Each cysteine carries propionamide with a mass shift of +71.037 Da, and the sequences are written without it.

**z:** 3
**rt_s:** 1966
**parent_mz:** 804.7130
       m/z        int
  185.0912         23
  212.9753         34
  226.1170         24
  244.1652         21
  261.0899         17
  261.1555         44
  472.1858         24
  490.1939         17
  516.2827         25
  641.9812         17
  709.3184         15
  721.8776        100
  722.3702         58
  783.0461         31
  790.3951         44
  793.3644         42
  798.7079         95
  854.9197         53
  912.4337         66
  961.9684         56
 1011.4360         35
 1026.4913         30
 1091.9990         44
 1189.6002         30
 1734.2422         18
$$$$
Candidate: QTMQ[Deamidated]VDEHPRPQTTMEQLNK 0.90
PTMs: deamidation on Q4
Chemical formula: C99H162N30O36S2
Monoisotopic mass: 2411.1209 Da
Mass error: -1.6 ppm
Bonds covered: 9 of 19
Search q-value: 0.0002
Organism: Bos taurus
Precursor neutral mass: 2411.117 Da
Assigned peaks:
m/z 226.1170: int. PQ
m/z 261.0899: int. MQ[Deamidated]
m/z 261.1555: y2
m/z 472.1858: b4-H2O
m/z 490.1939: b4
m/z 721.8776: y12 2+
m/z 790.3951: y13 2+
m/z 798.7079: precursor-H2O 3+
m/z 854.9197: y14 2+
m/z 912.4337: y15 2+
m/z 961.9684: y16 2+
m/z 1011.4360: b17-NH3 2+
m/z 1026.4913: y17 2+
m/z 1091.9990: y18 2+
m/z 1189.6002: y10

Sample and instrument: Sample organism: Bos taurus. Sample conditions: strain: German Holstein; material: kidney cortex and medulla; medium: total mixed ration, 15% crude protein. Digestion was done with trypsin. Which instrument? Q Exactive HF.